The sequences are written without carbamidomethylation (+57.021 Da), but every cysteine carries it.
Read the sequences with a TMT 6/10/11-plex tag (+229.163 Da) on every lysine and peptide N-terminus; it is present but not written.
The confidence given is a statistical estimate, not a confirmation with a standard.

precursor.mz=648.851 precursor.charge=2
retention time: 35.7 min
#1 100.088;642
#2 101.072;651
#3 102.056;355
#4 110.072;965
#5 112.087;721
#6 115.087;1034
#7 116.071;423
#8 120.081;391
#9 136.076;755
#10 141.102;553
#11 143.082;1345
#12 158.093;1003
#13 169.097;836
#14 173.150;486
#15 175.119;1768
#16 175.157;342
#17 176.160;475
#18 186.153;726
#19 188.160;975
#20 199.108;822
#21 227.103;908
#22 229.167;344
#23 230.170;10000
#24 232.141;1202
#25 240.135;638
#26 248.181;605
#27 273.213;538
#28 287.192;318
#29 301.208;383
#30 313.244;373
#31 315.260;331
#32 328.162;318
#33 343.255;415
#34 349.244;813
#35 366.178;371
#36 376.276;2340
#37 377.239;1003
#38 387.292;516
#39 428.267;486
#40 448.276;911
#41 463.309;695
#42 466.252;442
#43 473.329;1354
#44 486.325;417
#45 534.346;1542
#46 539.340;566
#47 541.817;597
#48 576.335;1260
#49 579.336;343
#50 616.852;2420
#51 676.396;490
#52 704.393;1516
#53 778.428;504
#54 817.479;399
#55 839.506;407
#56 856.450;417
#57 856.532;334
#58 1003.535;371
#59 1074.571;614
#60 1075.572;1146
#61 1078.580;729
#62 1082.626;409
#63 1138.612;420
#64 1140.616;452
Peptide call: FAQQITGM[+15.9949]R
ID confidence: 99%
Modifications: oxidation on M8
Formula: C53[13C]4H94N15[15N]O16S
Bonds covered: 6 of 8
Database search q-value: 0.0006
Protein's organism: Mus musculus
Measured neutral mass: 1295.687 Da
Matched peaks: 175.119 = y1 | 377.239 = b1 | 448.276 = b2 | 576.335 = b3 | 704.393 = b4 | 817.479 = b5 | 158.093 = y1-NH3 | 349.244 = a1 | 676.396 = a4 | 616.852 = precursor-CH4SO++ | 101.072 = immonium Q | 112.087 = immonium R-NH3 | 120.081 = immonium F | 230.170 = intact tag

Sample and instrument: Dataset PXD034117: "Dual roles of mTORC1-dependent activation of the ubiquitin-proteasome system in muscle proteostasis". The analysed material came from Mus musculus. Protease used: trypsin. MS/MS acquired on Q Exactive HF.